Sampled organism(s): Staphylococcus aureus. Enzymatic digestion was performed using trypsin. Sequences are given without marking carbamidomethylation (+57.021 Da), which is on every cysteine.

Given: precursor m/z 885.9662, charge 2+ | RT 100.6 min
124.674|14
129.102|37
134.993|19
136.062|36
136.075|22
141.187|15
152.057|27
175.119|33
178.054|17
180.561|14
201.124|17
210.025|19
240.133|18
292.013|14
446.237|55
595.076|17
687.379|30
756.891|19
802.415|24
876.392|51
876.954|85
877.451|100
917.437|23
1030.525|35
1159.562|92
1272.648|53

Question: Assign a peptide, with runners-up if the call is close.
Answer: QLEKIELDDIQPSSR
Chance of being right: 99%
Runners-up: none

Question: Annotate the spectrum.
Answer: 175.119 y1 | 446.237 y4 | 687.379 y6 | 756.891 y13-NH3^2 | 802.415 y7 | 876.954 prec-H2O^2 | 877.451 prec-NH3^2 | 917.437 y8 | 1030.525 y9 | 1159.562 y10 | 1272.648 y11

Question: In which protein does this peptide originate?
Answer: ABC transporter ATP-binding protein (yheS_1, A0A2S6DH91), residues 288 to 302; number of other genes with the same peptide: 8.

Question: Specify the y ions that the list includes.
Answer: y1, y4, y6, y7, y8, y9, y10 and y11.

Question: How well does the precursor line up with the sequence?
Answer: Theory gives m/z 885.9652; the error is then +1.1 ppm.